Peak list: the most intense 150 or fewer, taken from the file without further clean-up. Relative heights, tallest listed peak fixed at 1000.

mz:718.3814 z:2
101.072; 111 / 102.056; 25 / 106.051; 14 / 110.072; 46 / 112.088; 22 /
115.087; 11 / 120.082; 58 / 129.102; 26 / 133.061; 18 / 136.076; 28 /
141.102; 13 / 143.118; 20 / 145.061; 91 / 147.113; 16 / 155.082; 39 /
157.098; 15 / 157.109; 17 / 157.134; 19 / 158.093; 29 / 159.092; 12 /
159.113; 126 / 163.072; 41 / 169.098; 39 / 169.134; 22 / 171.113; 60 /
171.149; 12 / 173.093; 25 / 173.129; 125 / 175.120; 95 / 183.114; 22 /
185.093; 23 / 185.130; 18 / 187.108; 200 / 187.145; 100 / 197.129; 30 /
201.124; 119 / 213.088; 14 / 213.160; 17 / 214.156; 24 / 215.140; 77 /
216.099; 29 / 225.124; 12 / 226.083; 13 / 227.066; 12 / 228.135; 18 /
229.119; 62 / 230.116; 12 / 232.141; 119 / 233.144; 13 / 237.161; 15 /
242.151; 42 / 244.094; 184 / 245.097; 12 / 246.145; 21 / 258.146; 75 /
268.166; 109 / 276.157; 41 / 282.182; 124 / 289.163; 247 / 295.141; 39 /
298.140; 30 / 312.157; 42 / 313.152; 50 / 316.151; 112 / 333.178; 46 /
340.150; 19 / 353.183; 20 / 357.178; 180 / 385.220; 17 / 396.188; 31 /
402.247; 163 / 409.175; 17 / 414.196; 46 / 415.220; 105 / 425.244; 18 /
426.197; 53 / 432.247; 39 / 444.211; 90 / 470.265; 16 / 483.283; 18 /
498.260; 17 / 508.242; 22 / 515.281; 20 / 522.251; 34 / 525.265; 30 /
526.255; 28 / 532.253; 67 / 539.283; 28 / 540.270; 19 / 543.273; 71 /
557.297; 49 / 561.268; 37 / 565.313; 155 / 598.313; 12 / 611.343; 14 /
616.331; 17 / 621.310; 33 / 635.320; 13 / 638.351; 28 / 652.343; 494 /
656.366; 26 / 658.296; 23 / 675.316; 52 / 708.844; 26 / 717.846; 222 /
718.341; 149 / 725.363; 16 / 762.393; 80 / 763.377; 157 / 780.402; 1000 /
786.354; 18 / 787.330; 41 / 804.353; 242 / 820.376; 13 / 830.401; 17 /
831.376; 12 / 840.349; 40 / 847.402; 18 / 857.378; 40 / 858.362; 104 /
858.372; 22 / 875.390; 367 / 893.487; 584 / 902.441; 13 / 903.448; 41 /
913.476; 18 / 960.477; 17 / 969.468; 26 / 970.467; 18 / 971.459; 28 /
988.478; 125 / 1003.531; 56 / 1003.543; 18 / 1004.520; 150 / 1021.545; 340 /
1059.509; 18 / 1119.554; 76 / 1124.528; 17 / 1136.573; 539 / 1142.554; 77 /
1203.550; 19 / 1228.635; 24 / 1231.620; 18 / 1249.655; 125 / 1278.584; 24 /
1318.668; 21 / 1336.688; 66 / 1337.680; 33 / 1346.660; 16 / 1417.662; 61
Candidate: VSLDQIQSYLGGR (confidence 0.99)
Molecular formula: C62H102N18O21
Theoretical neutral mass: 1434.7467 Da
Explained intensity: 63%
Bonds covered: 12 of 12
Species: Streptomyces rimosus
Interpreted peaks:
y_1: 175.120
y_2: 232.141
y_3: 289.163
y_4: 402.247
y_5: 565.313
y_6: 652.343
y_7: 780.402
y_8: 893.487
y_9: 1021.545
y_10: 1136.573
y_11: 1249.655
y_12: 1336.688
b_2: 187.108
b_4: 415.220
b_5: 543.273
b_6: 656.366
y_1-H2O: 157.109
y_1-NH3: 158.093
y_4-NH3: 385.220
y_6-NH3: 635.320
y_7-H2O: 762.393
y_7-NH3: 763.377
y_9-H2O: 1003.531
y_9-NH3: 1004.520
y_10-NH3: 1119.554
y_11-H2O^2: 616.331
y_12-H2O: 1318.668
b_2-H2O: 169.098
b_3-H2O: 282.182
b_5-H2O: 525.265
b_5-NH3: 526.255
b_6-H2O: 638.351
a_2: 159.113
a_5: 515.281
internal LG-CO: 143.118
internal LG: 171.113
internal SL-CO: 173.129
internal SL-H2O: 183.114
internal SL: 201.124
internal QI-CO: 214.156
internal QS: 216.099
internal LGG: 228.135
internal LD: 229.119
internal QI: 242.151
internal DQ: 244.094
internal SLD-H2O: 298.140
internal SLD: 316.151
internal LDQ: 357.178
internal SLDQ: 444.211
internal LDQI: 470.265
immonium Q: 101.072
immonium R-NH3: 112.088
immonium Y: 136.076
y_2 M+1: 233.144
internal DQ M+1: 245.097

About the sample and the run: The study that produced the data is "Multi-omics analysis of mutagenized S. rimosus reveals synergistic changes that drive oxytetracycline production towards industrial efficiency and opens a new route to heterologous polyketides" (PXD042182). Source species: Streptomyces rimosus subsp. rimosus. The sample: material: cells. Digestion enzyme: trypsin. Instrument | Q Exactive HF. These are deconvoluted peaks, so an ion of higher charge, the precursor included, can appear at its 1+ m/z.